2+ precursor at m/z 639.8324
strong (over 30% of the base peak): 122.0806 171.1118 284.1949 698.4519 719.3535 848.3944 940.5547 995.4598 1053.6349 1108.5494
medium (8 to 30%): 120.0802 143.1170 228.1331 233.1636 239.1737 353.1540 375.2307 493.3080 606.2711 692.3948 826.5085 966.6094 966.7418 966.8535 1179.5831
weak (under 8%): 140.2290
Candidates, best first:
  VALFELENSEK	almost certain
Calculated mass: 1277.6503 Da
Precursor mass error: -0.1 ppm
Explained intensity: 53%
Bond coverage: 6 of 10
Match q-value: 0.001
Protein match: KIF-binding protein (SS50377_10891, V6LX32)
Protein positions: 405-415
Organism: Spironucleus salmonicida
Observed mass: 1277.650 Da
Order not shown by the fragments: E7-K11
Fragment matches:
  606.27 y(5)
  719.35 y(6)
  848.39 y(7)
  995.46 y(8)
  1108.55 y(9)
  1179.58 y(10)
  171.11 b(2)
  284.19 b(3)
  143.12 a(2)
  120.08 imm(F)

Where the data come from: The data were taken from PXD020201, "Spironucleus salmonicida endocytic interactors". The sample was prepared from Spironucleus salmonicida. Sample conditions: extract: native anti-HA co-immunoprecipitation eluate. The peptides result from digestion with trypsin. The data come from Orbitrap Fusion Lumos.